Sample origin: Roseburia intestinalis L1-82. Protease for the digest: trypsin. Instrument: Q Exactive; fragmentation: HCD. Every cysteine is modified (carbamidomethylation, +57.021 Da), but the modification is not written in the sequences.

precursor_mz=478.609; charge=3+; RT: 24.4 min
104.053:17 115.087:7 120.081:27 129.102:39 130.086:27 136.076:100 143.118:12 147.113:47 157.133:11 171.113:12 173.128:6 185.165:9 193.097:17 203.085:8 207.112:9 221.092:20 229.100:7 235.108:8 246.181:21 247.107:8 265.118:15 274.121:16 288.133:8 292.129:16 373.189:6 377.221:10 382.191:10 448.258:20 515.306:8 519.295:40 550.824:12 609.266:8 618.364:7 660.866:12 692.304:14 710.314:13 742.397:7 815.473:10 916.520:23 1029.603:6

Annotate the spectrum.
m/z 147.113: y1 +K
m/z 815.473: y7
m/z 916.520: y8 +T
m/z 1029.603: y9 +I
m/z 515.306: y9++
m/z 550.824: y10++ +A
m/z 660.866: y12++ +GY
m/z 171.113: b2 +LG
m/z 129.102: y1-H2O
m/z 130.086: y1-NH3
m/z 143.118: a2
m/z 193.097: int. GY-CO
m/z 207.112: int. YA-CO
m/z 221.092: int. GY
m/z 235.108: int. YA
m/z 292.129: int. GYA
m/z 136.076: imm Y

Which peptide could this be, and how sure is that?
1) LGYAITGNRDLIK | very strong, 99%

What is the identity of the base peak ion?
That peak, m/z 136.076, is imm Y: the immonium ion of tyrosine.